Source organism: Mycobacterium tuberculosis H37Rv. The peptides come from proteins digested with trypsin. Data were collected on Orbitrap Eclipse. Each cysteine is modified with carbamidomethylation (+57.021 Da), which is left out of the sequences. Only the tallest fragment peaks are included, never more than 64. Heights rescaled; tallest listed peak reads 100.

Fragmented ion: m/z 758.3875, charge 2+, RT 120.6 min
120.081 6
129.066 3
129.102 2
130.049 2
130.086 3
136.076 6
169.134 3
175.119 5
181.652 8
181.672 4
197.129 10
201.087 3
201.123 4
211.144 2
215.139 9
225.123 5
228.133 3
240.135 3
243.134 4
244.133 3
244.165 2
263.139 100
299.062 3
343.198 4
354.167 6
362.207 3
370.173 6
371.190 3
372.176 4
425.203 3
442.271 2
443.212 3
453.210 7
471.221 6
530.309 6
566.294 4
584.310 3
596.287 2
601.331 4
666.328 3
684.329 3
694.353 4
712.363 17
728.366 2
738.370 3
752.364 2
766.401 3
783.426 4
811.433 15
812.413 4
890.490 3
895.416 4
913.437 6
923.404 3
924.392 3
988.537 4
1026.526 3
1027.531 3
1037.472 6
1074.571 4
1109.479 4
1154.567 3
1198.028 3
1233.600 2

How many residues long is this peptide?
Number of residues: 15.

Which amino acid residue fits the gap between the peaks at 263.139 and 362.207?
The residue matching the gap of 99.068 is valine (V), residue mass 99.068.

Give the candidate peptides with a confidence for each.
- EIEAPGSGATLQVPF [high]

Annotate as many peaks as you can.
263.139 -> y2, 362.207 -> y3, 243.134 -> b2, 372.176 -> b3, 443.212 -> b4, 1154.567 -> b12, 225.123 -> b2-H2O, 354.167 -> b3-H2O, 425.203 -> b4-H2O, 895.416 -> b10-H2O, 215.139 -> a2, 129.066 -> GA internal, 169.134 -> VP-CO internal, 197.129 -> VP internal, 201.087 -> EA internal, 228.133 -> QV internal, 343.198 -> TLQ internal, 370.173 -> PGSGA internal, 471.221 -> PGSGAT internal, 120.081 -> immonium F

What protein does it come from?
Phosphomethylpyrimidine synthase (thiC, P9WG79), residues 23 to 37.